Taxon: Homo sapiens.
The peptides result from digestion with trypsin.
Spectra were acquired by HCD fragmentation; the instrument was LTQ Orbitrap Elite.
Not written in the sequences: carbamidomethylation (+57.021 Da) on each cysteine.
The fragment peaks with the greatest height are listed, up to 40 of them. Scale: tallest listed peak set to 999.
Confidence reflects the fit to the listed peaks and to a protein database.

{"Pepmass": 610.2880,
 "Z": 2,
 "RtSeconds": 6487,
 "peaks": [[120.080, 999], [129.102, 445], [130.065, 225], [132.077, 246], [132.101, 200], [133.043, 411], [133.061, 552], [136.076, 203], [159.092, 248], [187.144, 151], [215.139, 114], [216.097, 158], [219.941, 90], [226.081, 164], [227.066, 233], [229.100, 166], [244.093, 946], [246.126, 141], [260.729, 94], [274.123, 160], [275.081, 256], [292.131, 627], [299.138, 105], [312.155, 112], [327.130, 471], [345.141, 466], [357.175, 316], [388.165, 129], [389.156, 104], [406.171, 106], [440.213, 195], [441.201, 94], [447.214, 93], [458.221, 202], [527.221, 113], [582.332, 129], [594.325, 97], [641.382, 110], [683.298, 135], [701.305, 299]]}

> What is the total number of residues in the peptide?
10 residues long.

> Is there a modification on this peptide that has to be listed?
No reportable modification.

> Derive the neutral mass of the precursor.
Evaluating 2 × (m/z − 1.00728) gives 1218.561 Da.

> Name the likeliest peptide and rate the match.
{"DQTLNELNCI": "99%"}

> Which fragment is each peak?
y1 132.101 | y2 292.131 | y3 406.171 | b2 244.093 | b3 345.141 | b4 458.221 | b6 701.305 | y3-H2O 388.165 | b2-H2O 226.081 | b2-NH3 227.066 | b3-H2O 327.130 | b4-H2O 440.213 | b4-NH3 441.201 | b6-H2O 683.298 | a2 216.097 | int. TL-CO 187.144 | int. TL 215.139 | int. NC 275.081 | int. LNE 357.175 | immonium C(cam) 133.043